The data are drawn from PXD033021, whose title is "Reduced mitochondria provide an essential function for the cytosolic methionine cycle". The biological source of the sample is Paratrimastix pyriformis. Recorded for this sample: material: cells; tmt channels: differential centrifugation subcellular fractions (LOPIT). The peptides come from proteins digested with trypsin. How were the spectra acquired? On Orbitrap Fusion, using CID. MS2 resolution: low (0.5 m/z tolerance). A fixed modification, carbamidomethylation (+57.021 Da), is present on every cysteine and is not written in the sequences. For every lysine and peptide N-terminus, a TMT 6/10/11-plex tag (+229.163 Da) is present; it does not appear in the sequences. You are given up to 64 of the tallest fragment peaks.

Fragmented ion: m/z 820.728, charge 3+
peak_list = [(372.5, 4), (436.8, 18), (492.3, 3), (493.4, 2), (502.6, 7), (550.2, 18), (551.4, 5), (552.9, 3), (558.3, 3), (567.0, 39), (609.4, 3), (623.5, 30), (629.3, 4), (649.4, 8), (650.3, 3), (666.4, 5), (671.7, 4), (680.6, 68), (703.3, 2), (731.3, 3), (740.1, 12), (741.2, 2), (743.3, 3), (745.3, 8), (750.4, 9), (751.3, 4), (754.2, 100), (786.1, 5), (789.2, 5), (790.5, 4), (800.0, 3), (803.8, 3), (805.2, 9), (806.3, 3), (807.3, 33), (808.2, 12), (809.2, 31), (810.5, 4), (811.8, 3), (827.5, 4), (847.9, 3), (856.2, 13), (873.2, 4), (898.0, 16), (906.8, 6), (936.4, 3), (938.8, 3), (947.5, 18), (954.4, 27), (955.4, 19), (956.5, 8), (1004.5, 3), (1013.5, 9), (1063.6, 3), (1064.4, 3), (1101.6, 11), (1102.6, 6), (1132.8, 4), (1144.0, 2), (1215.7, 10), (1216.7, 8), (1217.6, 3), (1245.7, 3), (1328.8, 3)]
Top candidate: VYHNEMELNFFGTVNTCR
How sure: firm
Next best: none in contention
Calculated mass: 2459.1565 Da
Cleavages seen: 13 of 17
Protein match: 3-ketodihydrosphingosine reductase (PAPYR_7502, A0ABQ8UCV7)
Organism: Paratrimastix pyriformis
Measured neutral mass: 2459.162 Da
Residues the ladder does not order: V1-Y2, M6-E7, N15-T16, C17-R18
Fragment matches: 436.8 is b5++, 492.3 is b2+, 550.2 is y4+, 567.0 is b7++, 623.5 is b8++, 629.3 is b3+, 649.4 is y5+, 650.3 is y5+ iso1, 680.6 is b9++, 743.3 is b4+, 750.4 is y6+, 751.3 is y6+ iso1, 754.2 is b10++, 807.3 is y7+, 808.2 is y7+ iso1, 827.5 is b11++, 856.2 is b12++, 936.4 is y8-H2O+, 947.5 is b14-NH3++ or b14-H2O++, 954.4 is y8+, 955.4 is y8+ iso1, 1063.6 is b16++, 1101.6 is y9+, 1102.6 is y9+ iso1, 1215.7 is y10+, 1216.7 is y10+ iso1, 1245.7 is b8+, 1328.8 is y11+